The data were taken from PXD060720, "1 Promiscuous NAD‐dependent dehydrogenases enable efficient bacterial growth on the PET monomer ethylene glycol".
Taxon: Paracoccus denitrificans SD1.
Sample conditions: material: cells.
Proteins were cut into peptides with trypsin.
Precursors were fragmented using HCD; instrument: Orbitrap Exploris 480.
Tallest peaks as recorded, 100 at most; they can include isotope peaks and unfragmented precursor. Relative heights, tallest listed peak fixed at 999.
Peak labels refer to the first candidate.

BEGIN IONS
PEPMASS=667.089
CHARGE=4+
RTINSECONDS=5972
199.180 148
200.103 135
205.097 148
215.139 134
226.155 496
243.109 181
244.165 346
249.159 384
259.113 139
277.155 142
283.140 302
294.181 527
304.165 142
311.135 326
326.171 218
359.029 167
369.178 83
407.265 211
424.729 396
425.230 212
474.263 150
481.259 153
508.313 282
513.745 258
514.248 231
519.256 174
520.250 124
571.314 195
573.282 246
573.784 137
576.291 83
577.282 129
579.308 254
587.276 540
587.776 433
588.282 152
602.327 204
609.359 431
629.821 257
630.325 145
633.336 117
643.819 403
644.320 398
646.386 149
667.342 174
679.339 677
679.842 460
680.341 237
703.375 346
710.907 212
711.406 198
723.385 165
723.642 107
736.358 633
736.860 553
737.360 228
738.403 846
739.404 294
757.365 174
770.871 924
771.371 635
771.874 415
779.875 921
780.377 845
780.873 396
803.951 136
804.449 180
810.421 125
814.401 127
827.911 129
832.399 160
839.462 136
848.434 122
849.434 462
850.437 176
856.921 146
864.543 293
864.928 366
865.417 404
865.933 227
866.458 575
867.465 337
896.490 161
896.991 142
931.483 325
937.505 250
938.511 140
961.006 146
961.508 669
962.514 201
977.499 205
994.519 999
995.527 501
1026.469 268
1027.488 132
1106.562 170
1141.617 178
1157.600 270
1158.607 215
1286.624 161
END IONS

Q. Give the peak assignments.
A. 294.181 (y2) | 407.265 (y3) | 508.313 (y4) | 609.359 (y5) | 738.403 (y6) | 866.458 (y7) | 937.505 (y8) | 994.519 (y9) | 630.325 (y23^4) | 205.097 (b2) | 304.165 (b3) | 832.399 (b7) | 1026.469 (b9) | 513.745 (b9^2) | 587.276 (b10^2) | 1286.624 (b11) | 643.819 (b11^2) | 679.339 (b12^2) | 736.358 (b13^2) | 779.875 (b14^2) | 520.250 (b14^3) | 864.928 (b16^2) | 277.155 (y2-NH3) | 849.434 (y7-NH3) | 424.729 (y7-H2O^2) | 977.499 (y9-NH3) | 770.871 (b14-H2O^2) | 827.911 (b15-NH3^2) | 200.103 (internal AQ) | 215.139 (internal TL) | 425.230 (y7-H2O^2 13C) | 514.248 (b9^2 13C) | 587.776 (b10^2 13C) | 588.282 (b10^2 13C2) | 644.320 (b11^2 13C) | 679.842 (b12^2 13C) | 680.341 (b12^2 13C2) | 736.860 (b13^2 13C) | 737.360 (b13^2 13C2) | 739.404 (y6 13C) | 771.371 (b14-H2O^2 13C) | 771.874 (b14-H2O^2 13C2) | 780.377 (b14^2 13C) | 780.873 (b14^2 13C2) | 850.437 (y7-NH3 13C) | 867.465 (y7 13C) | 938.511 (y8 13C) | 995.527 (y9 13C)

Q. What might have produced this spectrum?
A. FGVYDHLGHFLANSLGAQETTLFK, 99%
Probably co-isolated: LYDTYGFPLDLTQDALR/3 at m/z 667.67, with 602.327 (y5) | 703.375 (y6) | 931.483 (y8) | 1141.617 (y10)